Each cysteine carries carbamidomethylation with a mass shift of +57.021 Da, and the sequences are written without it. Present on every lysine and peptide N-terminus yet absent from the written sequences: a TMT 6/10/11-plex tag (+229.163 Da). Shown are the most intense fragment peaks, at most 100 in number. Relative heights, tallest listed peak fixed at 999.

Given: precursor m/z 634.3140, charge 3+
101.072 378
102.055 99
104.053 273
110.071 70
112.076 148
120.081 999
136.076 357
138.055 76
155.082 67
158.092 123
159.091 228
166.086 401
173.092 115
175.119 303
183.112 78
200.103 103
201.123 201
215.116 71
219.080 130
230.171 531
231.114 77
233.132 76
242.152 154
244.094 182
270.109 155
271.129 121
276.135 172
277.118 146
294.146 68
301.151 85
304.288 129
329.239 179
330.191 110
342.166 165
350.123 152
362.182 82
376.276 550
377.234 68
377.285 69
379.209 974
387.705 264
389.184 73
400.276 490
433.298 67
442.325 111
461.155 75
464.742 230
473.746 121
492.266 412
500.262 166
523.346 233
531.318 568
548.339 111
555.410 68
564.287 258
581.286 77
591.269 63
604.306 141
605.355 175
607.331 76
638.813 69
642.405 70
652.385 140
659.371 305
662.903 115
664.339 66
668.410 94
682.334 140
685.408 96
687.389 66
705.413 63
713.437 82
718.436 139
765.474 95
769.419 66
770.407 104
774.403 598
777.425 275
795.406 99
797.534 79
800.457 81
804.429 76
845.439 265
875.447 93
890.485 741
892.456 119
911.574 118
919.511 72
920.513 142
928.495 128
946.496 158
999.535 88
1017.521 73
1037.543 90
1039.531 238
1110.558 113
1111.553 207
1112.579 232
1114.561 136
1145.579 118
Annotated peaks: y1 (166.086), y2 (294.146), b1 (329.239), b2 (400.276), b3 (531.318), b4 (659.371), b5 (774.403), b6 (845.439), b7 (946.496), b8 (1017.521), b9 (1145.579), y2-H2O (276.135), y2-NH3 (277.118), int. TAQ (301.151), int. M(ox)AM (350.123), Q immonium (101.072), M immonium (104.053), F immonium (120.081), whole tag (230.171)
Suggested sequence: VAMQDATAQM(ox)AMLQF
Certainty: favoured
Other candidates: VAMQDATAQMAM(ox)LQF - outside chance
Protein's organism: Rattus norvegicus | Measured neutral mass: 1899.920 Da

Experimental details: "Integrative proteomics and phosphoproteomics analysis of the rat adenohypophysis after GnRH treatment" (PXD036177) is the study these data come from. Source organism: Rattus norvegicus. enzyme=trypsin. Precursors were fragmented using HCD; instrument: Q Exactive HF.